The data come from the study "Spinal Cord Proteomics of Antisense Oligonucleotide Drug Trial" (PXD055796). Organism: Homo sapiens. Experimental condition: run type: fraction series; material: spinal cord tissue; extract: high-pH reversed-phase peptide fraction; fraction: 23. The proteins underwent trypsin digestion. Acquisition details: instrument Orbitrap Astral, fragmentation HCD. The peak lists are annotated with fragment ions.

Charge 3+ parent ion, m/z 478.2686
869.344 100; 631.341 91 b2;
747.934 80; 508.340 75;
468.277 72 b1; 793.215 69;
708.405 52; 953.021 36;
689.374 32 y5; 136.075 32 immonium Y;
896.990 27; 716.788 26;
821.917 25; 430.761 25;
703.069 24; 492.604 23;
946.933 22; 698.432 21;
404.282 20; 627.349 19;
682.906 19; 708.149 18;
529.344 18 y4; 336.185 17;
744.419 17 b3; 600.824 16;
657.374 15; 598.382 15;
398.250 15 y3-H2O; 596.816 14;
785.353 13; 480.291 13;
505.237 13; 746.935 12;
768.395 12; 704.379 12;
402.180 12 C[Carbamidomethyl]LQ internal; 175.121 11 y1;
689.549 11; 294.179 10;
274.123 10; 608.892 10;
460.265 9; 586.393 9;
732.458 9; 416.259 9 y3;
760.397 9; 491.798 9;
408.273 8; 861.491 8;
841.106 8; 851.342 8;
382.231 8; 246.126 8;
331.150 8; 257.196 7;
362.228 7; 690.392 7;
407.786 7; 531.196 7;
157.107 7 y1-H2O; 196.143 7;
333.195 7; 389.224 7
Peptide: [TMTpro]-YYLC[Carbamidomethyl]LQLR (prob. 0.99)
Elemental formula: C60[13C]7H106N14[15N]2O16S | Calculated monoisotopic mass: 1431.7869 Da | Error: -2.0 ppm | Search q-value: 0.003 | Observed mass: 1431.784 Da